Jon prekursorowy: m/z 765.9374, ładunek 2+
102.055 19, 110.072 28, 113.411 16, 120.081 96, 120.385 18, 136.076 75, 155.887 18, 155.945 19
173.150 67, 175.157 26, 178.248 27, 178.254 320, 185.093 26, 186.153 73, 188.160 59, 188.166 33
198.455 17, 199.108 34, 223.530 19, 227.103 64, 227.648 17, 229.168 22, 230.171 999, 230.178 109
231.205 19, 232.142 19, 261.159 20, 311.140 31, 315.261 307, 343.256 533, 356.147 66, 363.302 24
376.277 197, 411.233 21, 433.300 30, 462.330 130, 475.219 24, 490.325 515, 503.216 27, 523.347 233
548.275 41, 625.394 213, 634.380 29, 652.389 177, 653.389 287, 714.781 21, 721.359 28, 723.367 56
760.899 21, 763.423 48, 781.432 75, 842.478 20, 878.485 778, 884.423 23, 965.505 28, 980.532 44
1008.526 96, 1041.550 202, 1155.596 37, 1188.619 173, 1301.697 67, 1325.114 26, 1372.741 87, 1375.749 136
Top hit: (+229.16)-LFYPEEFK(+229.16)
Confidence: almost certain, 99%
Formula: C70[13C]8H113N11[15N]2O18
Precursor mass error: +4.4 ppm
Cleavages seen: 7 of 7
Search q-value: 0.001
Protein match: FMN-binding domain protein (Dhaf_0025, B8FXY9)
Ion assignments: E immonium (102.055) | F immonium (120.081) | Y immonium (136.076) | internal PE-CO (199.108) | internal PE (227.103) | cleaved tag (230.171) | internal FY (311.140) | a1 (315.261) | b1 (343.256) | internal PEE (356.147) | y1 (376.277) | a2 (462.330) | b2 (490.325) | internal PEEF (503.216) | y2 (523.347) | a3 (625.394) | y3-H2O (634.380) | y3 (652.389) | b3 (653.389) | y4-H2O (763.423) | y4 (781.432) | y5 (878.485) | a6 (980.532) | b6 (1008.526) | y6 (1041.550) | b7 (1155.596) | y7 (1188.619)

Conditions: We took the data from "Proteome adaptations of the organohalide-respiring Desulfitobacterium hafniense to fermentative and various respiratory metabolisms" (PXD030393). Sample from Desulfitobacterium hafniense DCB-2. Sample conditions: strain: DCB-2; material: cells; extract: OFF-Gel peptide fraction; fraction: 02. Peptides were produced with trypsin as the protease. Run on Orbitrap Fusion Lumos, fragmented with HCD.